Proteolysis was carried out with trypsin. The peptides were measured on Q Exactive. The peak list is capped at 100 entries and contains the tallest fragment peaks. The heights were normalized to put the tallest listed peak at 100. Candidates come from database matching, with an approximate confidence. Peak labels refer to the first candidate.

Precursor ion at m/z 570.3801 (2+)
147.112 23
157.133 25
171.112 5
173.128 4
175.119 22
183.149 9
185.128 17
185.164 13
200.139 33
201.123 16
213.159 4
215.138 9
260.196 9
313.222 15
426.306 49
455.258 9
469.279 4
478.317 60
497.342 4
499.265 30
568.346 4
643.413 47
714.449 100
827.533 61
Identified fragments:
147.112  y1
260.196  y2
643.413  y7
714.449  y8
827.533  y9
478.317  y10^2
185.128  b2
313.222  b3
426.306  b4
497.342  b5
157.133  a2
171.112  internal VA
185.164  internal VL-CO
200.139  internal AK
213.159  internal VL
First choice: LAKLAGGVAVLK, probability 0.99
Mods: none
Theoretical neutral mass: 1138.7438 Da
Measured neutral mass: 1138.746 Da
Residues whose order the peaks leave open: L1-A2, G6-V10